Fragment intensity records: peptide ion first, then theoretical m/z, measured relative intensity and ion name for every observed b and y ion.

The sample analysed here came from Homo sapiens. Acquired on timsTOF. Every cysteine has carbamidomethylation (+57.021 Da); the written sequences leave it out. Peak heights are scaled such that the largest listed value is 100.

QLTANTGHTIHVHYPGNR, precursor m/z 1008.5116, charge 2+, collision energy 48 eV
606.2994	65	y5
823.4057	7	b8
842.4268	49	y7
1273.6648	100	b12
1410.7236	26	b13

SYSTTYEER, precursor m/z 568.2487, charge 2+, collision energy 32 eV
251.1026	10	b2
304.1616	13	y2
338.1347	9	b3
433.2041	20	y3
439.1823	14	b4
596.2675	26	y4
697.3151	29	y5
703.2933	10	b6
798.3629	37	y6
832.3359	7	b7
885.3948	100	y7
1048.4581	10	y8

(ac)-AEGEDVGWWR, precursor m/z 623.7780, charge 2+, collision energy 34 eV
300.1190	32	b3
361.1983	36	y2
429.1616	16	b4
544.1885	40	b5
547.2776	54	y3
604.2991	100	y4
703.3674	50	y5
818.3944	44	y6
947.4370	42	y7
1004.4584	23	y8
1133.5011	11	y9

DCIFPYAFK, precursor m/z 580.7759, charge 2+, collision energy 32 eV
276.0649	73	b2
294.1812	89	y2
365.2183	8	y3
389.1489	100	b3
528.2817	34	y4
625.3344	71	y5
772.4028	91	y6
885.4869	54	y7

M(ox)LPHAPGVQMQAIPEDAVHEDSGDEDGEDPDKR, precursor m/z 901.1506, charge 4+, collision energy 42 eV
474.2420	67	b9++
515.2936	68	y4
539.7623	90	b10++
566.2755	30	b5
603.7916	70	b11++
630.3206	74	y5
639.3101	94	b12++
816.3846	61	y7
819.4182	59	b8
901.9318	100	b17++
931.4116	87	y8
1057.9227	10	y19++
1078.5172	44	b10
1106.4491	52	y20++
1175.4811	54	y10

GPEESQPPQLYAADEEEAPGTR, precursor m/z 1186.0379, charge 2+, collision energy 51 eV
500.1987	63	b5
501.2780	100	y5
628.2573	39	b6
630.3206	97	y6
725.3101	30	b7
759.3632	43	y7
1145.5070	27	y11
1308.5703	51	y12

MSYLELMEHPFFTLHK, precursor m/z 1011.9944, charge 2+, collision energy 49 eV
284.1717	100	y2
382.1431	49	b3
397.2558	73	y3
624.2698	57	b5
737.3538	54	b6
792.4403	46	y6
889.4930	70	y7
1026.5520	18	y8
1155.5946	46	y9
1378.6171	70	b11
1528.7617	52	y12

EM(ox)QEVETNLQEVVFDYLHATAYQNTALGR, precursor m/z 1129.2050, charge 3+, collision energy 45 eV
277.0853	100	b2
633.2549	17	b5
847.4183	63	y15++
863.3452	42	b7
920.9525	96	y16++
1094.5590	52	y10
1312.6588	67	y23++
1491.2356	76	y26++

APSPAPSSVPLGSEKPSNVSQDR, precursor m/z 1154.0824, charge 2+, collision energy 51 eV
290.1459	84	y2
424.2191	100	b5
695.3359	75	b8
794.4043	67	b9
902.4326	97	y8
1513.7605	16	y14

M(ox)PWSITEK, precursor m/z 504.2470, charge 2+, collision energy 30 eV
377.2031	57	y3
431.1747	65	b3
490.2871	22	y4
577.3192	100	y5
763.3985	28	y6
860.4512	52	y7
861.3811	42	b7

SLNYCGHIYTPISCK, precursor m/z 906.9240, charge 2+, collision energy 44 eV
315.1663	36	b3
394.1755	56	y3
478.2296	33	b4
604.3123	100	y5
638.2603	48	b5
695.2817	12	b6
705.3600	98	y6
832.3406	75	b7
868.4233	72	y7
945.4247	45	b8
981.5074	35	y8
1108.4880	21	b9
1175.5878	39	y10
1209.5358	31	b10
1306.5885	12	b11
1419.6726	24	b12

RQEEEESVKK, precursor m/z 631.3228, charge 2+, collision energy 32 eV
275.2078	51	y2
414.2096	43	b3
461.3082	33	y4
543.2521	26	b4
590.3508	13	y5
672.2947	100	b5
801.3373	10	b6
888.3694	27	b7
987.4378	54	b8
1105.5371	54	y9

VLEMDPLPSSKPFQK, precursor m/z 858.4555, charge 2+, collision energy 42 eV
275.1714	53	y2
342.2024	25	b3
519.2925	53	y4
588.2698	100	b5
647.3875	34	y5
734.4196	68	y6
798.4066	33	b7
821.4516	36	y7
918.5043	8	y8
1031.5884	9	y9
1128.6411	43	y10
1243.6681	6	y11

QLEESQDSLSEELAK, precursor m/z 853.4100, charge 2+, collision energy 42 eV
331.2340	88	y3
460.2766	11	y4
500.2351	92	b4
587.2672	100	b5
589.3192	35	y5
676.3512	86	y6
789.4352	49	y7
830.3527	69	b7
876.4673	40	y8
991.4942	11	y9
1206.5848	37	y11